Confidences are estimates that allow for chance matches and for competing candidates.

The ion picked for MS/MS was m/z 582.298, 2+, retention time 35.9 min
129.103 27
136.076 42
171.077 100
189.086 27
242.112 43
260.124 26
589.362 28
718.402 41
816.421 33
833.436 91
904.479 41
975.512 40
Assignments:
589.36	y(5)+
718.40	y(6)+ +E
833.44	y(7)+ +D
904.48	y(8)+ +A
975.51	y(9)+ +A
189.09	b(2)+ +ST
260.12	b(3)+ +A
816.42	y(7)-NH3+
171.08	b(2)-H2O+
242.11	b(3)-H2O+
Suggested sequence: STAADETVLTR
Posterior probability: 99%
Alternatives: none found
PTMs: none
Theoretical neutral mass: 1162.5830 Da
Share of listed intensity explained: 87%
Backbone bonds with an ion: 5 of 10
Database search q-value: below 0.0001
Order not shown by the fragments: S1-T2, T7-R11

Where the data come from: Origin (species): Microbacterium sp. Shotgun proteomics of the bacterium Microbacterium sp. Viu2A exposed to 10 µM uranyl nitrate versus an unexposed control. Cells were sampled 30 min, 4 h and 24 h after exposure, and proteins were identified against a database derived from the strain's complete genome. Sample details: strain: Viu2A. The digesting enzyme was trypsin. Mass spectrometer: Q Exactive HF.